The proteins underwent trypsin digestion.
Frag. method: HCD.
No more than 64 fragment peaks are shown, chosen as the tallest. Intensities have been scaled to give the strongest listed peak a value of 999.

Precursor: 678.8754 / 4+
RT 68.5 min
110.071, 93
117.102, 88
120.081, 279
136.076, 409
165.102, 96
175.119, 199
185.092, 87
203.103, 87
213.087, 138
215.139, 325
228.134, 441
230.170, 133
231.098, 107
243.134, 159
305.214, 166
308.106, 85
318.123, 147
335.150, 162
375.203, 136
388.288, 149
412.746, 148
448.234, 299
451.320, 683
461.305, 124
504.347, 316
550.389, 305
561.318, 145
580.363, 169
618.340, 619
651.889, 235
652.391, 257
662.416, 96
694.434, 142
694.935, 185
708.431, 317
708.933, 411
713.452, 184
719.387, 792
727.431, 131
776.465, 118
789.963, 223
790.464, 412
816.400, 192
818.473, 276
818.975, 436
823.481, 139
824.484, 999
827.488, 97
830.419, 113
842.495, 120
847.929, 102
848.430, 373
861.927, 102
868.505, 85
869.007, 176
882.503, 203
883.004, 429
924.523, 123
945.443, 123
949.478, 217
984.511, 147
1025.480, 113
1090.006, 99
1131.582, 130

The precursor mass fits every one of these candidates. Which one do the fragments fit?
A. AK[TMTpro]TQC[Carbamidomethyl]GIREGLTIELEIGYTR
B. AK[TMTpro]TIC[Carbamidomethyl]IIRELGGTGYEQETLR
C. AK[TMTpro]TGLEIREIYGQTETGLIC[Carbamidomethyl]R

C fits best. Series b and y, matched ions: 2 for A, 2 for B and 15 for C.

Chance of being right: 0.99
Marked peaks: {"y(6)": 719.387, "y(5)": 618.340, "b(12)(2+) iso1": 818.975, "b(13)(2+) iso1": 883.004, "b(11)(2+) iso1": 790.464, "b(10)(2+) iso1": 708.933, "immonium Y": 136.076, "y(7)": 848.430, "b(10)(2+)": 708.431, "b(2)": 504.347, "y(3)": 448.234, "b(12)(2+)": 818.473, "b(9)(2+) iso1": 652.391, "b(9)(2+)": 651.889, "b(11)(2+)": 789.963, "y(8)": 949.478, "b(13)(2+)": 882.503, "y(1)": 175.119, "whole tag": 305.214, "y(2)": 335.150, "y(2)-17": 318.123, "y(4)": 561.318, "y(7)-18": 830.419, "b(4)": 662.416}